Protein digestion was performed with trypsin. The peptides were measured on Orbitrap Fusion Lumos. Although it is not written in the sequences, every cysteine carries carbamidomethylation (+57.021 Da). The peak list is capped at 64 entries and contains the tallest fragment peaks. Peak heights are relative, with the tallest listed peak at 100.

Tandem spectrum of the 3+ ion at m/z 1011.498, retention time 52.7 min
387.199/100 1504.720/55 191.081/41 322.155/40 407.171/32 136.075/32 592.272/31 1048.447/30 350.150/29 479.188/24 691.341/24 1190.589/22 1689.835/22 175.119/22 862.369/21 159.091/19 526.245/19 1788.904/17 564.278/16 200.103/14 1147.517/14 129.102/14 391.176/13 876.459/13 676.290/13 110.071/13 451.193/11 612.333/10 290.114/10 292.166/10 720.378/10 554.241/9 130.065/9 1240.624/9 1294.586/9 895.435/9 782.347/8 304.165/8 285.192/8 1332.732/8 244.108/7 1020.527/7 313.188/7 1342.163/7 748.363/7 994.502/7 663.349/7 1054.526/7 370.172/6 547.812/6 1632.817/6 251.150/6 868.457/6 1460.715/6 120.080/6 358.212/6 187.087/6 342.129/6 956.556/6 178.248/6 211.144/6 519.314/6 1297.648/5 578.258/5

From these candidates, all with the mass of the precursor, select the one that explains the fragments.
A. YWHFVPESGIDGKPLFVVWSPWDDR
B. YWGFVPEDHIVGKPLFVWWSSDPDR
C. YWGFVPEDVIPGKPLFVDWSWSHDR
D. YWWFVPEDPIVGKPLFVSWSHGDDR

Answer: B

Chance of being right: 99%
Labelled peaks:
175.119 → y1
387.199 → y3
676.290 → y6
862.369 → y7
1048.447 → y8
1147.517 → y9
1294.586 → y10
1504.720 → y12
1632.817 → y13
1689.835 → y14
1788.904 → y15
1190.589 → y20++
1342.163 → y23++
350.150 → b2
407.171 → b3
554.241 → b4
370.172 → y3-NH3
322.155 → a2
526.245 → a4
211.144 → internal PL
244.108 → internal WG
251.150 → internal HI
285.192 → internal VGK
304.165 → internal GFV
342.129 → internal PED
358.212 → internal PLF
391.176 → internal WGF
479.188 → internal PEDH
592.272 → internal PEDHI
691.341 → internal PEDHIV
110.071 → immonium H
120.080 → immonium F
136.075 → immonium Y
159.091 → immonium W
Likely co-fragmented peptide: GAAIYKPAALHEFSLYLEGEWYSLTAK (3+), giving b3 200.103, b4 313.188, y5 519.314, y7 868.457, b10 956.556, y9 1054.526